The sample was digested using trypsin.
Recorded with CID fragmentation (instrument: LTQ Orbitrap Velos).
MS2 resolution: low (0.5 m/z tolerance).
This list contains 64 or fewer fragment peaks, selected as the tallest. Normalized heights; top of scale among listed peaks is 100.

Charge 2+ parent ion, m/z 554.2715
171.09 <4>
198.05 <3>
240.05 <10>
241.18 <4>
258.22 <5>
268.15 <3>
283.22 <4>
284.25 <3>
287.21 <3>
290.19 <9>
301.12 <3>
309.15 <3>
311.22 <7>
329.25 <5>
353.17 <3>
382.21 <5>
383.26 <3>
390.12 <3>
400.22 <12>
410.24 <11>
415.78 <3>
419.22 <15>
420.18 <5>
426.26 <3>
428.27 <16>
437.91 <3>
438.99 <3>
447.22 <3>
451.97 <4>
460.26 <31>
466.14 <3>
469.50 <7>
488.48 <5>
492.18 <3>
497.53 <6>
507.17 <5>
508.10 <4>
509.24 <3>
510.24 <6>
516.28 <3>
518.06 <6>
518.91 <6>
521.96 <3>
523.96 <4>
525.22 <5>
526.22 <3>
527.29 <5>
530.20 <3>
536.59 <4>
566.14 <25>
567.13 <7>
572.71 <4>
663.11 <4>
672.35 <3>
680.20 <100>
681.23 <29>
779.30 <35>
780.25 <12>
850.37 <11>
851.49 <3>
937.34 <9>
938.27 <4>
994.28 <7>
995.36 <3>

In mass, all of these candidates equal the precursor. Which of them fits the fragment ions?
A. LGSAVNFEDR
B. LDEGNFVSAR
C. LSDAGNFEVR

Candidate A: LGSAVNFEDR.

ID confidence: very strong
What each peak is:
- y5, 680.20
- y6, 779.30
- y8-18(2+), 460.26
- y5 M+1, 681.23
- y4, 566.14
- b5, 428.27
- y3, 419.22
- a5, 400.22
- y6 M+1, 780.25
- b5-18, 410.24
- y7, 850.37
- b3-18, 240.05
- y8, 937.34
- y2, 290.19
- y9, 994.28
- y4 M+1, 567.13
- b4-18, 311.22
- b4, 329.25
- b3, 258.22
- y3 M+1, 420.18
- b6-17, 525.22
- y8 M+1, 938.27
- b2, 171.09
- y7 M+1, 851.49
- y9 M+1, 995.36
- b7-17, 672.35
- a4, 301.12